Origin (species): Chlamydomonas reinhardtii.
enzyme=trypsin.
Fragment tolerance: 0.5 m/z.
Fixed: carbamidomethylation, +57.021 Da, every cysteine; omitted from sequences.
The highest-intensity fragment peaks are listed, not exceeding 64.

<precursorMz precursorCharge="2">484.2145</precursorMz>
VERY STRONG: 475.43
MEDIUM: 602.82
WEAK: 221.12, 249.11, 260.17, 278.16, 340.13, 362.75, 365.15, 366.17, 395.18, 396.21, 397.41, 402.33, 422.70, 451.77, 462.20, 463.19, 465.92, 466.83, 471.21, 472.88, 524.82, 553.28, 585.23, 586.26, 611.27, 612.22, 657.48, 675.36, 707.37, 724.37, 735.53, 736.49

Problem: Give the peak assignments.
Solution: 340.13: b3-NH3, 362.75: y6++, 365.15: y3, 366.17: y3 13C, 462.20: y4-H2O, 471.21: b4-NH3, 475.43: p-H2O++, 611.27: y5, 612.22: y5 13C, 724.37: y6

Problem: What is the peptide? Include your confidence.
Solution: QDLMDSMK
Estimated confidence: confident

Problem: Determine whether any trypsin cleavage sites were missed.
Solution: Zero.

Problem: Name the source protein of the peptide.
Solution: amidophosphoribosyltransferase (CHLRE_05g234638v5, A0A2K3DSL4), residues 138 to 145.